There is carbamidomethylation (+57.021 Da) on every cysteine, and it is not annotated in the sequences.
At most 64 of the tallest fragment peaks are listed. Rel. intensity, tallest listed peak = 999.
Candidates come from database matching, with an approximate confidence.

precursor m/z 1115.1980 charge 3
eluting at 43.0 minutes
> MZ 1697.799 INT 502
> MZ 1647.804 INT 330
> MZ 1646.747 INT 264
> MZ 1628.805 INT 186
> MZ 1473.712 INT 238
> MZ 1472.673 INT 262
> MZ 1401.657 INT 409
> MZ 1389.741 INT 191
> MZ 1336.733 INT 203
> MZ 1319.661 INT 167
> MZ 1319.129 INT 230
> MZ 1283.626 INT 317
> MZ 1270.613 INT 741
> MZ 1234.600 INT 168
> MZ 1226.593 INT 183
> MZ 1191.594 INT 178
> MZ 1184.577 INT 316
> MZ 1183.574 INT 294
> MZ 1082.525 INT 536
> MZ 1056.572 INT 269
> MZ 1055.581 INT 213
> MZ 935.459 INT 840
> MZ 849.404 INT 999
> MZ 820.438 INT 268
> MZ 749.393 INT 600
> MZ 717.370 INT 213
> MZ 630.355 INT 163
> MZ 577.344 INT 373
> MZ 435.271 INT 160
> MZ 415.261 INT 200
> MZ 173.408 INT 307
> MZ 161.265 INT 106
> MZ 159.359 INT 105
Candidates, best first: {"SLITSGASPAAVTTMEEPQAMSTFN[+0.9840]AGDAAFLR": "very high"}
PTMs: deamidation on N25
Elemental formula: C143H227N37O51S2
Calculated mass: 3342.5748 Da
Backbone bonds with an ion: 16 of 32
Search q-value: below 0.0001
Protein: Putative ABC transporter-binding protein (FEAC_27220, A0A0D8FQH5)
Neutral mass: 3342.572 Da
Peak identities: 435.271 [y3], 577.344 [y5], 749.393 [y7], 820.438 [y8], 935.459 [y9], 1082.525 [y10], 1183.574 [y11], 1270.613 [y12], 1401.657 [y13], 1472.673 [y14], 1697.799 [y16], 849.404 [y16^2], 1628.805 [y32^2], 415.261 [b4], 630.355 [b7], 717.370 [b8], 1055.581 [b12], 1184.577 [y11+i]

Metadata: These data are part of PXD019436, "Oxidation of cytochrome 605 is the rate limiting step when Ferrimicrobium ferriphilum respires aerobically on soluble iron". The sample under study is from Ferrimicrobium acidiphilum DSM 19497. Experimental condition: strain: DSM 19497; material: cells. Digestion protease: trypsin. Instrument used: Orbitrap Fusion. Fragmentation used: HCD.